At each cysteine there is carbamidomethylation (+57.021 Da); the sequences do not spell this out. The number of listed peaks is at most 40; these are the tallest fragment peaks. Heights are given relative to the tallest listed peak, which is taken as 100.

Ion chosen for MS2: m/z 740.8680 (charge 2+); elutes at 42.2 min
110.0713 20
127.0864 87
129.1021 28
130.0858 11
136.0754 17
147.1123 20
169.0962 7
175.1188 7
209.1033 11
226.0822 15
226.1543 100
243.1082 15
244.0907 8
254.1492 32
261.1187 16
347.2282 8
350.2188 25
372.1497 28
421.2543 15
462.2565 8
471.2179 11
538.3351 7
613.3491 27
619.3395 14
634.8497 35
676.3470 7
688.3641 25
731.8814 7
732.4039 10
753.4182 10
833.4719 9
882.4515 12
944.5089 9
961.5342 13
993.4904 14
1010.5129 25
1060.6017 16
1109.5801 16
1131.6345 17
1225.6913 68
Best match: [Acetyl]-SNQVQEYKDSLK (prob. 0.99)
Calculated monoisotopic mass: 1479.7205 Da
Mass error: +0.6 ppm
Explained intensity: 29%
Cleavages seen: 9 of 11
Protein match: Proteasome activator complex subunit 3 (100118024, A0A7M7H417)
Protein positions: 2-13
Protein's organism: Nasonia vitripennis
Observed mass: 1479.721 Da
Assigned peaks: 147.1123 = y1, 347.2282 = y3, 462.2565 = y4, 753.4182 = y6, 882.4515 = y7, 1010.5129 = y8, 1109.5801 = y9, 676.3470 = y11++, 244.0907 = b2, 372.1497 = b3, 471.2179 = b4, 129.1021 = y1-H2O, 130.0858 = y1-NH3, 993.4904 = y8-NH3, 226.0822 = b2-H2O, 136.0754 = imm Y
Likely co-fragmented peptide: VLHAVQTIGQLSSK [z=2] - 350.2188 = b3, 421.2543 = b4, 619.3395 = y6, 833.4719 = y8, 961.5342 = y9, 1060.6017 = y10, 1131.6345 = y11

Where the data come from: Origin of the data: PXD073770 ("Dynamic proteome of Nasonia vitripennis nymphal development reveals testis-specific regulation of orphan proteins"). The analysed material came from Nasonia vitripennis. The digesting enzyme was trypsin. Source instrument: Q Exactive HF.